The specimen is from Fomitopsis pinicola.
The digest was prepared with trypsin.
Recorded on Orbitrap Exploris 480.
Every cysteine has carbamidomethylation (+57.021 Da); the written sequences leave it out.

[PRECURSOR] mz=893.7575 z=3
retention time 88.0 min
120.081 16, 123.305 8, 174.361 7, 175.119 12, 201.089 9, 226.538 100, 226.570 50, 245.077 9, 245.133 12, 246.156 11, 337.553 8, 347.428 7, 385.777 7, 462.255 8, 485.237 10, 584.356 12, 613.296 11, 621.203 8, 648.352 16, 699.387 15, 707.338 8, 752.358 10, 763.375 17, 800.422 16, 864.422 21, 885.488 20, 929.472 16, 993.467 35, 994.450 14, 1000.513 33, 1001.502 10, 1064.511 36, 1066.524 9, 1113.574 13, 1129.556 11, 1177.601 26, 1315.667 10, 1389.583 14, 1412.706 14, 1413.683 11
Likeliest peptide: IENQQGVDNFDEILAETDGVM[Oxidation]VAR (90%)
Molecular formula: C112H179N31O43S
Theoretical neutral mass: 2678.2494 Da
Mass error: +0.5 ppm
Intensity explained: 39%
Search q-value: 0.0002
Residues the ladder does not order: I1-Q4, G6-E12, G19-V22
Ions assigned: {"y1": 175.12, "y2": 246.16, "y6": 648.35, "y7": 763.38, "y8": 864.42, "y9": 993.47, "y10": 1064.51, "y11": 1177.60, "b4": 485.24, "b5": 613.30, "b12": 1389.58, "y8-CH4SO": 800.42, "y9-CH4SO": 929.47, "b7-NH3": 752.36, "F immonium": 120.08}